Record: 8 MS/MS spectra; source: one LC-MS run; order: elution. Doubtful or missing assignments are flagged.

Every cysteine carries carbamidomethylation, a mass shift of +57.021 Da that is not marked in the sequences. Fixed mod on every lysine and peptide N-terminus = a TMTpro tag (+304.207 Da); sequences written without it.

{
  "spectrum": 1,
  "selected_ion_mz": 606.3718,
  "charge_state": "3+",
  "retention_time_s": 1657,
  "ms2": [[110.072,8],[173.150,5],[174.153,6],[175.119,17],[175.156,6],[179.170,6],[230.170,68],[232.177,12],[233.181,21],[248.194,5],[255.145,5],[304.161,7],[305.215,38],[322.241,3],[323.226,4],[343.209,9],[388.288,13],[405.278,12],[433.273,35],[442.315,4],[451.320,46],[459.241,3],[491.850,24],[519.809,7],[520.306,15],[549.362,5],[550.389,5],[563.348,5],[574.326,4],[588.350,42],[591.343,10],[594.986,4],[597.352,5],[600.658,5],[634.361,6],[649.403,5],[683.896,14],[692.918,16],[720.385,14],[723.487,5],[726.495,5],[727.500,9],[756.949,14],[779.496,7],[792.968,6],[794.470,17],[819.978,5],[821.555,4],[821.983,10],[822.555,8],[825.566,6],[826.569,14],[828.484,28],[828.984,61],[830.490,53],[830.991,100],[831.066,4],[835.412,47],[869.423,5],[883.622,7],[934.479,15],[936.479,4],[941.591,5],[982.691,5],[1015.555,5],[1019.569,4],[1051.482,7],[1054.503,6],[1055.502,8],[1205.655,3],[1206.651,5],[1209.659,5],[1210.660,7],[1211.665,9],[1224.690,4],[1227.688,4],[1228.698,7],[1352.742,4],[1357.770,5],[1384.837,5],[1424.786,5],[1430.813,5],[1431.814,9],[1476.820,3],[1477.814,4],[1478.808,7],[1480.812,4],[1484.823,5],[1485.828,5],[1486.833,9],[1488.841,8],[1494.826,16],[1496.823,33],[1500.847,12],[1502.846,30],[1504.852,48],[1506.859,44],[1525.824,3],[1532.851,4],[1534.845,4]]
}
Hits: {"QSAEDVKK": 0.99}
Annotated peaks:
y1: 451.32
y2: 883.62
y2++: 442.32
y3: 982.69
y3++: 491.85
y4++: 549.36
y6++: 649.40
y7: 1384.84
y7++: 692.92
b1: 433.27
b2: 520.31
b3: 591.34
b4: 720.39
b5: 835.41
b6: 934.48
b7++: 683.90
a1: 405.28
a3: 563.35
tag ion: 305.22

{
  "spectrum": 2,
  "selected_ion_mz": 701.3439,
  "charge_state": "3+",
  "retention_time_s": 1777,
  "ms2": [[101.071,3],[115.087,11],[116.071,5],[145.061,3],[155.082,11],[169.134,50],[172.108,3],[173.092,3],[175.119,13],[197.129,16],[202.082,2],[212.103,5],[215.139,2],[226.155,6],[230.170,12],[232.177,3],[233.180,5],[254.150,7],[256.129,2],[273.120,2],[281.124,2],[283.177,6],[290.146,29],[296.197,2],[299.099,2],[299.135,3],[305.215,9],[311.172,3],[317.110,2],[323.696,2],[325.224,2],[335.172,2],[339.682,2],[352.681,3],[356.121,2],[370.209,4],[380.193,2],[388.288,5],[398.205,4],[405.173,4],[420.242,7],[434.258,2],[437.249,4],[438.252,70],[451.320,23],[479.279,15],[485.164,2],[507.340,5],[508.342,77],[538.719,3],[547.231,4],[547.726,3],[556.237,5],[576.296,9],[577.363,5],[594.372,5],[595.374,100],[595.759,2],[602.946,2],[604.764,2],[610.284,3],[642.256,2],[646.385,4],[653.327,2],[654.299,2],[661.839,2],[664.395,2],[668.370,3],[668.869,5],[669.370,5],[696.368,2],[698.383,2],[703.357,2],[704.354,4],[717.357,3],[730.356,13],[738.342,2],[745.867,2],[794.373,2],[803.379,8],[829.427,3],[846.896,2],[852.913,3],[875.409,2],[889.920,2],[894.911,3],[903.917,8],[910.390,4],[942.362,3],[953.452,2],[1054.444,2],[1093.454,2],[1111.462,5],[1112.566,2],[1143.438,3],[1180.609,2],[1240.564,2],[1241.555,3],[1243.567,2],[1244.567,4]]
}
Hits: unidentified

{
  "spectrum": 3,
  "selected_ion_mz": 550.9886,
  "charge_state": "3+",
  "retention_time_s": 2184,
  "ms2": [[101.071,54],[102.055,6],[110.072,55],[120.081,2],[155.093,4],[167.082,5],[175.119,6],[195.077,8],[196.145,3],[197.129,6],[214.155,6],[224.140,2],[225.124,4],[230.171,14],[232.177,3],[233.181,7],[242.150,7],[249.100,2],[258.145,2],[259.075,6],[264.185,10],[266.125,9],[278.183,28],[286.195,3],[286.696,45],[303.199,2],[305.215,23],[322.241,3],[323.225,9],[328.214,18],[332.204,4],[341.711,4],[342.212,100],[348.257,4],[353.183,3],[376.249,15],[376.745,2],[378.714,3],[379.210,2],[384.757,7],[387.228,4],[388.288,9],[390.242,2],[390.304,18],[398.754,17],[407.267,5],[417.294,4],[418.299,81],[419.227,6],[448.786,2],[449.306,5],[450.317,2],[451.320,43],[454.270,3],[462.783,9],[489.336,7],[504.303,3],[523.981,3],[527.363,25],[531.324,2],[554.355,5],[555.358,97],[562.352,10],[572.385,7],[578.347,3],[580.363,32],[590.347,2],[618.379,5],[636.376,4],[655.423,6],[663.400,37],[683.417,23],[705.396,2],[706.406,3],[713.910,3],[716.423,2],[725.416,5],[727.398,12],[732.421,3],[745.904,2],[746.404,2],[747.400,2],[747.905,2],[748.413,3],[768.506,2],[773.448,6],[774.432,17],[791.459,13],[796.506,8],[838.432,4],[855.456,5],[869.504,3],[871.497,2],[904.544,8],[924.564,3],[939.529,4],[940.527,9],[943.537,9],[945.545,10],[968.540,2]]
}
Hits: {"LHQLQM(ox)EK": 0.99}
Annotated peaks:
y1: 451.32
y2: 580.36
y3: 727.40
y4: 855.46
y5: 968.54
b1: 418.30
b2: 555.36
b2++: 278.18
b3: 683.42
b3++: 342.21
b4: 796.51
b4++: 398.75
b5: 924.56
b5++: 462.78
y2-H2O: 562.35
y3-CH4SO: 663.40
y4-CH4SO: 791.46
y4-NH3: 838.43
y4-H2O++: 419.23
y5-CH4SO: 904.54
b4-NH3++: 390.24
b5-NH3++: 454.27
a1: 390.30
a2: 527.36
a3: 655.42
a4: 768.51
int(QL-CO): 214.16
int(QL): 242.15
int(HQ): 266.13
int(HQL): 379.21
immonium Q: 101.07
immonium E: 102.06
immonium H: 110.07
tag ion: 305.22

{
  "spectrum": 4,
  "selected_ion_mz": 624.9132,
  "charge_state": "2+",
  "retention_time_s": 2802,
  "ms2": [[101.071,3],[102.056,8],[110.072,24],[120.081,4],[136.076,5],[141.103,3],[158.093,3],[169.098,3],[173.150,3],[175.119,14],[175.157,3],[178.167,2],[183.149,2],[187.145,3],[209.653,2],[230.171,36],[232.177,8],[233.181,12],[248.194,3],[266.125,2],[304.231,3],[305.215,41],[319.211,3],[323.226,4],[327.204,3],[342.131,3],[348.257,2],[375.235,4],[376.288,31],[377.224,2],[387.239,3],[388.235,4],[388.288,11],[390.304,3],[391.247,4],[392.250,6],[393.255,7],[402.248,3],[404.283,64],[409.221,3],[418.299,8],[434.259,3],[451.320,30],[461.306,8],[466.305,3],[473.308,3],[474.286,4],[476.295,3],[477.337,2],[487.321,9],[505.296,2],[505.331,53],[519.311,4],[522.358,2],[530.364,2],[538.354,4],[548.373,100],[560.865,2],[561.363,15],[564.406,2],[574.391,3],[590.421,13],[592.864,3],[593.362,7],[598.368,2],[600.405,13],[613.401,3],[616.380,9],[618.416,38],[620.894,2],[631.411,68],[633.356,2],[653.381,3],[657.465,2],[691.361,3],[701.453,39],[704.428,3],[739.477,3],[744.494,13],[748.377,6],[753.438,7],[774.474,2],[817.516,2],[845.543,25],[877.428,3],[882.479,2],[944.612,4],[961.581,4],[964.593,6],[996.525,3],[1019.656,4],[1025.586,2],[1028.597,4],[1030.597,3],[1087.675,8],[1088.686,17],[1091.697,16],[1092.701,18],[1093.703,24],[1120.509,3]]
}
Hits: unknown

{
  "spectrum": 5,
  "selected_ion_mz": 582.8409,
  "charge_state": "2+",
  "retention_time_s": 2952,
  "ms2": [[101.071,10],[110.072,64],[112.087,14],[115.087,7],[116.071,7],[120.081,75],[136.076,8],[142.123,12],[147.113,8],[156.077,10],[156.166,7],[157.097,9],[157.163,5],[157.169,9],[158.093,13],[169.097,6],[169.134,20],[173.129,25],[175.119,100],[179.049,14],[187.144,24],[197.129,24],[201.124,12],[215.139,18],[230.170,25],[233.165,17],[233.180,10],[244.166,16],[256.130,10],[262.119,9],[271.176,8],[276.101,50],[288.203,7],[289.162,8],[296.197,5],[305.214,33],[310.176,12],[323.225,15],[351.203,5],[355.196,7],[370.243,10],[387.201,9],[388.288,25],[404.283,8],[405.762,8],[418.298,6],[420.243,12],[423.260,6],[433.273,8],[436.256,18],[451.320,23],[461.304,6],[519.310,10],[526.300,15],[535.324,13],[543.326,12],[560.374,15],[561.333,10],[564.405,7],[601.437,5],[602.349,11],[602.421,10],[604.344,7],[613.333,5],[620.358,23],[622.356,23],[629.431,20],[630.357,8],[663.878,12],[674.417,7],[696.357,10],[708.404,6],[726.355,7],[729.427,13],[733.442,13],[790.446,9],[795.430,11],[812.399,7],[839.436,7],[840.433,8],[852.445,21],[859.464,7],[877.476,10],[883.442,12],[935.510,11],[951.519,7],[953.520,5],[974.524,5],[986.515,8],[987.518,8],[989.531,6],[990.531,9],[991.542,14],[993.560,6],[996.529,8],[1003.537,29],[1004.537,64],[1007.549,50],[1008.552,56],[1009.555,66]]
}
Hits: {"MVSPASLR": 0.80}
Annotated peaks:
y1: 175.12
y2: 288.20
y5: 543.33
y6: 630.36
y7: 729.43
b1: 436.26
b2: 535.32
b3: 622.36
b5: 790.45
b6: 877.48
y1-NH3: 158.09
y2-NH3: 271.18
y5-NH3: 526.30
y6-NH3: 613.33
b3-H2O: 604.34
b6-H2O: 859.46
immonium R-NH3: 112.09
tag ion: 305.21

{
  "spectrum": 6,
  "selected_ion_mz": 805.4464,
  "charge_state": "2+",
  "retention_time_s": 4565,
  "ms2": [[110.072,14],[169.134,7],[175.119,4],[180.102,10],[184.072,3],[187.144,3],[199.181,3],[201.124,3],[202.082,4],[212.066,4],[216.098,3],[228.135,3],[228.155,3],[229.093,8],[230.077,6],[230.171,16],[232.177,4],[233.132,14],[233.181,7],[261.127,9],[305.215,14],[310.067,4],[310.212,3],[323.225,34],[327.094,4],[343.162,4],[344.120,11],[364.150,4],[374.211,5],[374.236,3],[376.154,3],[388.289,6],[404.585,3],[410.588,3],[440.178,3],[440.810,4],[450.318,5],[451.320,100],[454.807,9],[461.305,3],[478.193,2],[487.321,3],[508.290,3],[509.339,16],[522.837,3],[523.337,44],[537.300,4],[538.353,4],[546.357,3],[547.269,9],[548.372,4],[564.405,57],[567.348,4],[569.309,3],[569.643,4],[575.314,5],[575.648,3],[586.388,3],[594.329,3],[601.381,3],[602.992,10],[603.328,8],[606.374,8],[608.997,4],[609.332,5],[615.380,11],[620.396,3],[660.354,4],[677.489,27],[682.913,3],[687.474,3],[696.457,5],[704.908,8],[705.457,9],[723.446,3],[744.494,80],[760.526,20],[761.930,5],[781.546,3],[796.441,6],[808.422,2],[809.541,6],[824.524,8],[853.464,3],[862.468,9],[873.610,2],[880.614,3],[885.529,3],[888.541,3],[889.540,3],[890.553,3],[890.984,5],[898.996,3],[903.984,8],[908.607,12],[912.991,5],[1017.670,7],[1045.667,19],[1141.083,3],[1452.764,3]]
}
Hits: no confident match

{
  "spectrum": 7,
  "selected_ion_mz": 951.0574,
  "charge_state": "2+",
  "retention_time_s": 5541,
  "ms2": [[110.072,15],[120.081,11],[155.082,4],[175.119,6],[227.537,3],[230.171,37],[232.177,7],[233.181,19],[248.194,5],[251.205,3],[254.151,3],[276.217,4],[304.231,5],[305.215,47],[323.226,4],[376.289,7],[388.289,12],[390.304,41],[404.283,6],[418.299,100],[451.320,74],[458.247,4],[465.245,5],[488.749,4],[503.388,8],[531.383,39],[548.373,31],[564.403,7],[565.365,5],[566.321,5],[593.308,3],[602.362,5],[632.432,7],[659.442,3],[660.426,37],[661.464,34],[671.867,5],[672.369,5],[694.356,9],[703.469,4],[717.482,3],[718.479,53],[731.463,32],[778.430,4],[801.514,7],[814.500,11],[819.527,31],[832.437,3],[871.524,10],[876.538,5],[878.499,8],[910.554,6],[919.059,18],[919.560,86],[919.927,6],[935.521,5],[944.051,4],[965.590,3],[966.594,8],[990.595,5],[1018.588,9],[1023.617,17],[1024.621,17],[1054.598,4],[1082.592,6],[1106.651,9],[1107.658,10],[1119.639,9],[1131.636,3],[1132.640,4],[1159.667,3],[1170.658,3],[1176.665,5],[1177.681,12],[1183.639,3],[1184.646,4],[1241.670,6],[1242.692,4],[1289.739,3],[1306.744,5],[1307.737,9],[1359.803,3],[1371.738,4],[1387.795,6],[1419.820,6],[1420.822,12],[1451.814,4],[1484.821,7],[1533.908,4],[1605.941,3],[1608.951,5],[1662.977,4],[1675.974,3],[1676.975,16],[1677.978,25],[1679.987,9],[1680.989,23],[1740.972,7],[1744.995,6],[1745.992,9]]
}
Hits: {"IIEAM(ox)GFTGPLK": 0.99}
Annotated peaks:
y1: 451.32
y2: 564.40
y3: 661.46
y4: 718.48
y5: 819.53
y6: 966.59
y7: 1023.62
y8: 1170.66
b1: 418.30
b2: 531.38
b3: 660.43
b4: 731.46
b5: 878.50
b6: 935.52
b7: 1082.59
b8: 1183.64
y5-H2O: 801.51
y8-CH4SO: 1106.65
y11-CH4SO: 1419.82
b5-CH4SO: 814.50
b6-CH4SO: 871.52
b7-CH4SO: 1018.59
b8-CH4SO: 1119.64
b9-CH4SO: 1176.67
a1: 390.30
a2: 503.39
a3: 632.43
a4: 703.47
a7: 1054.60
precursor-CH4SO++: 919.06
int(GP): 155.08
immonium F: 120.08
tag ion: 305.22
y7 M+1: 1024.62
y8-CH4SO M+1: 1107.66
b8 M+1: 1184.65

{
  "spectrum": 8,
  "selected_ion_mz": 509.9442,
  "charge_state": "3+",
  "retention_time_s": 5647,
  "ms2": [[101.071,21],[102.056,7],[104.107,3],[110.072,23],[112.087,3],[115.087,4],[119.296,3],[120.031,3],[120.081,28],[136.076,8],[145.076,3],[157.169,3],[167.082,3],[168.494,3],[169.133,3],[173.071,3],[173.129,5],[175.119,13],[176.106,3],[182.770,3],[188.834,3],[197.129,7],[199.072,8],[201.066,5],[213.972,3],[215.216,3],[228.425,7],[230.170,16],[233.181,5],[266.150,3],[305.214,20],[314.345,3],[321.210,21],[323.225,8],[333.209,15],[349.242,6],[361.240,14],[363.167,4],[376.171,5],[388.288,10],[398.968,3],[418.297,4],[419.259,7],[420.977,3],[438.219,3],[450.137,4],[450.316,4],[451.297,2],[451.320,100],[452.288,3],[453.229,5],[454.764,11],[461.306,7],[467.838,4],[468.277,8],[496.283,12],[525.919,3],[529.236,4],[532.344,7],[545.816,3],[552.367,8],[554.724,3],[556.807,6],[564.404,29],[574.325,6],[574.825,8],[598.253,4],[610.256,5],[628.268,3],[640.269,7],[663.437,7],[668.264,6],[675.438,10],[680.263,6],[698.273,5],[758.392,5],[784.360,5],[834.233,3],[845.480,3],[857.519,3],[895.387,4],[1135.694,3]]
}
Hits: not identified

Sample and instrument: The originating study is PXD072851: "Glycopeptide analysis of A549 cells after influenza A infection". Cells lysed in strong lysis buffer, trypsin digestion, TMT labelling, glycopeptide enrichment with phenylboronic acid beads (glyco proteome), off-line pre-fractionation, nano-LC-MS/MS on Orbitrap (Q Exactive Plus / Exploris 480). Recorded for this sample: organism: Homo sapiens; influenza A virus; strain: A549; material: cells; fraction: F14. Protein cleavage by trypsin. The fragments were produced by HCD.